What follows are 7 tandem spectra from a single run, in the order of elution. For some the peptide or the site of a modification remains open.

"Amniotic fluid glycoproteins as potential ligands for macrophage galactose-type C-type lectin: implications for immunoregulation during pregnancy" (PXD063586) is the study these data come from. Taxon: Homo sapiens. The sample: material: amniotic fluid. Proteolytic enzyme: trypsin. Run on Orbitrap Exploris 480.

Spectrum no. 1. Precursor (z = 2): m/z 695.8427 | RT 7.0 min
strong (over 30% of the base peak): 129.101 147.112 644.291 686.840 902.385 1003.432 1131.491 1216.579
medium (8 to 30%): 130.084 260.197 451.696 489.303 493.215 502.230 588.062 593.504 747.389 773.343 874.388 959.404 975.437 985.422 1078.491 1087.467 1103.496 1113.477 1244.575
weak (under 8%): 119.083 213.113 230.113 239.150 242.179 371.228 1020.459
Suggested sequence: [Carbamidomethyl]-VRESDEETQIK
Confidence: possible, 60%
Other possibilities: VRE[Carbamidomethyl]SDEETQIK - unlikely, 5%
The site of the modification is ambiguous.
Peak assignments, taking the likeliest candidate: b9+ 1131.49 | b7+ 902.39 | b8+ 1003.43 | precursor-H2O++ 686.84 | y10-H2O+ 1216.58 | y1+ 147.11 | a1+ 129.10 | b10+ 1244.58 | b6+ 773.34 | a9+ 1103.50 | y2+ 260.20 | b8-H2O+ 985.42 | b8-H2O++ 493.22 | y1-NH3+ 130.08 | b7++ 451.70 | a7+ 874.39 | a8+ 975.44 | y6+ 747.39 | y4+ 489.30 | y9+ 1078.49 | b9-H2O+ 1113.48 | TQ internal 230.11 | y3-NH3+ 371.23

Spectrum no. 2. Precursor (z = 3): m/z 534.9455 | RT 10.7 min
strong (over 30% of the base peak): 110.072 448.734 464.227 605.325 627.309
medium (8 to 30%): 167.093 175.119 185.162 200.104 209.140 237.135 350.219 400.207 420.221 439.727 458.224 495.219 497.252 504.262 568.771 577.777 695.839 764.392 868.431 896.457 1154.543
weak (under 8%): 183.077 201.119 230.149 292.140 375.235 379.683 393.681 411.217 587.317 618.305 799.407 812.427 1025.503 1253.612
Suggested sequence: unknown

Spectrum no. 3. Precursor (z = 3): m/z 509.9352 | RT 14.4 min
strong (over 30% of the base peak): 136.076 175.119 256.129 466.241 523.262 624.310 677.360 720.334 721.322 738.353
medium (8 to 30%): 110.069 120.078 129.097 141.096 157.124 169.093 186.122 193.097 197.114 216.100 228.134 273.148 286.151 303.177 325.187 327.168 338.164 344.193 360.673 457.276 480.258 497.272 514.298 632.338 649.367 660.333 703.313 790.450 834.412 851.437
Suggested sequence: [Carbamidomethyl]-SKAIGYLNTGYQR
Confidence: possible, 60%
Other possibilities: SK[Carbamidomethyl]AIGYLNTGYQR - unlikely, 10%
The site of the modification is ambiguous.
Peak assignments, taking the likeliest candidate: y6+ 738.35 | y4+ 523.26 | immonium Y 136.08 | y5+ 624.31 | b6+ 677.36 | y6-NH3+ 721.32 | b2-NH3+ 256.13 | y1+ 175.12 | y3+ 466.24 | a6+ 649.37 | b5-NH3+ 497.27 | b3+ 344.19 | b5+ 514.30 | LN internal 228.13 | y7-NH3+ 834.41 | y2+ 303.18 | b6-NH3+ 660.33 | y2-NH3+ 286.15 | b4+ 457.28 | b7+ 790.45 | y6-H2O++ 360.67 | b3-NH3+ 327.17 | y7+ 851.44

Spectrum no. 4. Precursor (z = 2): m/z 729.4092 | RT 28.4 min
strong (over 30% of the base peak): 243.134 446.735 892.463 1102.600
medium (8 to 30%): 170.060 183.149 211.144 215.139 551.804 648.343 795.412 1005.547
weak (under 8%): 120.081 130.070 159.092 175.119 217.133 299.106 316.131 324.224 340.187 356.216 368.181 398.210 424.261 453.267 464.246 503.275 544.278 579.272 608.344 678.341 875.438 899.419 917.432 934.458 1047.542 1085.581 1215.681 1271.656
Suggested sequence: IEIPLPFGGK[Carbamidomethyl]SSR
Confidence: likely, 70%
Peak assignments: y8+ 892.46 | y10+ 1102.60 | y8++ 446.74 | b2+ 243.13 | IP-CO internal 183.15 | a2+ 215.14 | IP internal 211.14 | y6+ 648.34 | y9+ 1005.55 | y7+ 795.41 | y10++ 551.80 | y11+ 1215.68 | b4+ 453.27 | y9++ 503.28 | y11++ 608.34 | immonium F 120.08 | y8-NH3+ 875.44 | b3+ 356.22 | y10-NH3+ 1085.58 | y7++ 398.21 | y1+ 175.12 | EIP internal 340.19

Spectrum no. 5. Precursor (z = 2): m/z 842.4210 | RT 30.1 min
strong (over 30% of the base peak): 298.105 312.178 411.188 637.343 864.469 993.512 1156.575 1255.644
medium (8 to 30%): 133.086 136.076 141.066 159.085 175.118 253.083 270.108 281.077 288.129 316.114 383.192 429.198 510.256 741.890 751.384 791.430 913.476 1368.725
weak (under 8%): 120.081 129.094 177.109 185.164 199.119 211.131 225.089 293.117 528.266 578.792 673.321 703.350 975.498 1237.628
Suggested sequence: EE[Carbamidomethyl]LVYELNPLDHR
Confidence: possible, 45%
Other possibilities: E[Carbamidomethyl]ELVYELNPLDHR - unlikely, 30%
The site of the modification is ambiguous.
Peak assignments, taking the likeliest candidate: y9+ 1156.58 | b2-H2O+ 298.11 | y2+ 312.18 | b3-H2O+ 411.19 | y10+ 1255.64 | y8+ 993.51 | y5+ 637.34 | y7+ 864.47 | y6+ 751.38 | y11+ 1368.73 | b4-H2O+ 510.26 | y1+ 175.12 | b2+ 316.11 | b3+ 429.20 | immonium Y 136.08 | b4+ 528.27 | y8-H2O+ 975.50 | y10-H2O+ 1237.63 | y9++ 578.79 | b5-H2O+ 673.32

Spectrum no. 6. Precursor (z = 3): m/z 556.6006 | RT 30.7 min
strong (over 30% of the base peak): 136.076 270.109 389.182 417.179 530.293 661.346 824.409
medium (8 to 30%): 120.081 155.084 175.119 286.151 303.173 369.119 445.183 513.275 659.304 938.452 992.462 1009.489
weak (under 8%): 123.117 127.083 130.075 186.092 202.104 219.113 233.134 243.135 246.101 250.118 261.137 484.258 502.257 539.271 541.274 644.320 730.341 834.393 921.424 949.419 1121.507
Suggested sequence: [Delta:H(2)C(2)]-AGDFLEANYMNLQR
Confidence: probable, 90%
Modifications: an acetaldehyde adduct on the N-terminus
Precursor mass error: +1.6 ppm
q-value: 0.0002
Source protein: Complement C3 (C3, P01024)
Peak assignments: b4+ 417.18 | immonium Y 136.08 | y5+ 661.35 | a4+ 389.18 | b3+ 270.11 | y6+ 824.41 | immonium F 120.08 | b6+ 659.30 | y1+ 175.12 | y7+ 938.45 | y4-NH3+ 513.28 | b2+ 155.08 | y2-NH3+ 286.15 | y8+ 1009.49 | y8-NH3+ 992.46 | precursor++ 834.39 | y5-NH3+ 644.32 | b7+ 730.34 | y7-NH3+ 921.42 | LE internal 243.14 | y9-NH3+ 1121.51

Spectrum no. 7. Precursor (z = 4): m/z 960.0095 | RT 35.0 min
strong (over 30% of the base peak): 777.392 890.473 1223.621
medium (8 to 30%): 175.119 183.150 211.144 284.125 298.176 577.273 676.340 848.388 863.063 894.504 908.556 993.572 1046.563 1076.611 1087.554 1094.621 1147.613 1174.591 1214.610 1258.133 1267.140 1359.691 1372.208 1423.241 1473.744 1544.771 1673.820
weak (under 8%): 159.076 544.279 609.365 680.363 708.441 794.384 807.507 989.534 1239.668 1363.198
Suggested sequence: DAPIVNK[Carbamidomethyl]VVTPLSPPTNLHLEANPDTGVLTVSWER
Confidence: likely, 65%
Peak assignments: y22++ 1223.62 | y7+ 890.47 | y6+ 777.39 | y25++ 1372.21 | y23++ 1267.14 | y10+ 1147.61 | y12+ 1359.69 | b8+ 894.50 | b10+ 1094.62 | y9+ 1046.56 | b9+ 993.57 | y4+ 577.27 | y22-H2O++ 1214.61 | y5+ 676.34 | PI-CO internal 183.15 | PI internal 211.14 | VTP internal 298.18 | b10-H2O+ 1076.61 | y23-H2O++ 1258.13 | y14+ 1544.77 | y15+ 1673.82 | y13+ 1473.74 | b3+ 284.13 | y1+ 175.12 | y8+ 989.53 | a2+ 159.08 | y25-H2O++ 1363.20 | PIVNK[Carbamidomethyl]V internal 708.44 | b23++ 1239.67